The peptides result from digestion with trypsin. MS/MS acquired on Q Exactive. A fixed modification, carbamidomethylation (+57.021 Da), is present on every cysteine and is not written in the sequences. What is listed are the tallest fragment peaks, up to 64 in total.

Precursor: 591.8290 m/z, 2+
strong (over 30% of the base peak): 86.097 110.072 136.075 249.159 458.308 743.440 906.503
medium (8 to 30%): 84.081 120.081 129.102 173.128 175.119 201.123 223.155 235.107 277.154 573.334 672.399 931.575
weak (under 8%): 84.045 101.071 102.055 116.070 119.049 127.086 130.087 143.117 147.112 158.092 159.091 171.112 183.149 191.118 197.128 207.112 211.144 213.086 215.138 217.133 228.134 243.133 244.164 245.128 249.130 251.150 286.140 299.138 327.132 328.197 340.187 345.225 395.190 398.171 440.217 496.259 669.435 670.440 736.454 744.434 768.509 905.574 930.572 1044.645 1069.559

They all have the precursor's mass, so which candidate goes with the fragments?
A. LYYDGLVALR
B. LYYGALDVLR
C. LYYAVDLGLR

Answer: C

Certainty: firm, 99%
Ions assigned: {"175.119": "y1", "345.225": "y3", "458.308": "y4", "573.334": "y5", "672.399": "y6", "743.440": "y7", "906.503": "y8", "1069.559": "y9", "277.154": "b2", "440.217": "b3", "158.092": "y1-NH3", "328.197": "y3-NH3", "249.159": "a2", "143.117": "internal AV-CO", "171.112": "internal AV", "207.112": "internal YA-CO", "235.107": "internal YA", "286.140": "internal AVD", "299.138": "internal YY-CO", "327.132": "internal YY", "398.171": "internal YYA", "86.097": "L/I immonium", "136.075": "Y immonium"}